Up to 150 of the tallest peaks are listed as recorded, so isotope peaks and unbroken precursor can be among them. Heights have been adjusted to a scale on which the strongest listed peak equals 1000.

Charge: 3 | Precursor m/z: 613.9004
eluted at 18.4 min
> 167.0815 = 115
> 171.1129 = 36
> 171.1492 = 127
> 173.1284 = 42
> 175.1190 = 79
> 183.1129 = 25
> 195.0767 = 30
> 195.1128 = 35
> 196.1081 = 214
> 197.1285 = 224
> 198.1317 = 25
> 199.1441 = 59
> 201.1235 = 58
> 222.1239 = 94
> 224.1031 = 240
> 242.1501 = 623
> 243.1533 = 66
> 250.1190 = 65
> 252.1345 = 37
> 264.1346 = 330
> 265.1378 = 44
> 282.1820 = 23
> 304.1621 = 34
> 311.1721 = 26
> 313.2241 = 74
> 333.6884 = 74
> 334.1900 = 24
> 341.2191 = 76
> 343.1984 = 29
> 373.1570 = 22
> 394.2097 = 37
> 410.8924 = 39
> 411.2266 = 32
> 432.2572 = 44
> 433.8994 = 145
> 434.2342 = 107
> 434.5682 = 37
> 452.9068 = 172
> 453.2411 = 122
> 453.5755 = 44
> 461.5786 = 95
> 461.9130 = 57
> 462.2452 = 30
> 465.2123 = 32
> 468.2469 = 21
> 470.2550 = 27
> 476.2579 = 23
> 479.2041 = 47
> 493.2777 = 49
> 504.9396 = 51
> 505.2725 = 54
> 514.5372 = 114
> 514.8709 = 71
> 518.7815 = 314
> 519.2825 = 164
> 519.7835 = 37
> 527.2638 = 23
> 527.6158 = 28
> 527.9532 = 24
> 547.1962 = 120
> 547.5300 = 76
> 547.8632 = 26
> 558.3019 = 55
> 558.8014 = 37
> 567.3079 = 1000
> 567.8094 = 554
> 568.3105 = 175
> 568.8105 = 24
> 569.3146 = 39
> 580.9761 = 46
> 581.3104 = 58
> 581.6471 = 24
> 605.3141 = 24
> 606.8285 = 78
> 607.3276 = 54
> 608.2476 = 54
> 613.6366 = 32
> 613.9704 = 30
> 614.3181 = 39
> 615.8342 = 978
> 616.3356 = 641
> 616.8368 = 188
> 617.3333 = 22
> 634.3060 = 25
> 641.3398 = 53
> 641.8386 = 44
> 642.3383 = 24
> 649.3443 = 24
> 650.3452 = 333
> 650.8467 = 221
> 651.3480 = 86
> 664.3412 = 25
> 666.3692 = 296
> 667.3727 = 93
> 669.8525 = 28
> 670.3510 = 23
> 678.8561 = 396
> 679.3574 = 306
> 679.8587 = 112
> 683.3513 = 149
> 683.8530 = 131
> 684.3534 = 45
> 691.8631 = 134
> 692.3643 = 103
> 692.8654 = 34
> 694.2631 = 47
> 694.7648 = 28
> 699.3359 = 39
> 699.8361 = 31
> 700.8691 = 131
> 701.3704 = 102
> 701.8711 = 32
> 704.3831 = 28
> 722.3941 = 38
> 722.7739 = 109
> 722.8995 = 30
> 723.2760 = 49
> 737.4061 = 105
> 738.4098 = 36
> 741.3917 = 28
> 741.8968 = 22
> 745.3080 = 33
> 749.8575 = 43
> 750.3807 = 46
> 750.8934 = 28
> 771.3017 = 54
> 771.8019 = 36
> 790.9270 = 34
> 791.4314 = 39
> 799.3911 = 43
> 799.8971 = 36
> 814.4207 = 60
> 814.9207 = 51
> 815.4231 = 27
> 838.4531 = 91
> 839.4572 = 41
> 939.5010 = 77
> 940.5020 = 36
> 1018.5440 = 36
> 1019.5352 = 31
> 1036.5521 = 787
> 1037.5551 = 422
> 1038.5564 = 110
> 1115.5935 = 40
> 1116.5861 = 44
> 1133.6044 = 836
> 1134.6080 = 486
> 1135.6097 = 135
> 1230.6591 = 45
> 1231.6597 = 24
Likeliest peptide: LSPGS(ph)EEDEAHEGC(cam)SR (high, 90%)
Theoretical neutral mass: 1838.6778 Da | Explained intensity: 5% | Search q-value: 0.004 | Protein: Synaptotagmin-7 (Syt7, Q9R0N7) | Protein's organism: Mus musculus | Residues whose order the peaks leave open: L1-S2, P3-A10, G13-S15
Explained peaks:
547.1962  y14 3+
722.7739  y13-H3PO4 2+
175.1190  y1
547.5300  y14 3+ 13C
201.1235  b2
608.2476  y5
771.3017  y14-H3PO4 2+
723.2760  y13-H3PO4 2+ 13C
479.2041  y4
694.2631  y12-H3PO4 2+
173.1284  a2
771.8019  y14-H3PO4 2+ 13C
745.3080  y6
694.7648  y12-H3PO4 2+ 13C
547.8632  y14 3+ 13C2
183.1129  b2-H2O
373.1570  y6 2+

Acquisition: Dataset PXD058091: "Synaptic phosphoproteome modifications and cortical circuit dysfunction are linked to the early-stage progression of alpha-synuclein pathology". Sample origin: Mus musculus. Sample conditions: strain: C57; material: sensorimotor cortex homogenate; treatment: alpha-synuclein preformed fibrils; time: 3 months post-injection; extract: phosphopeptide enrichment (PolyMAC). For digestion, trypsin was used. Instrument: Orbitrap Fusion Lumos (fragmentation by HCD).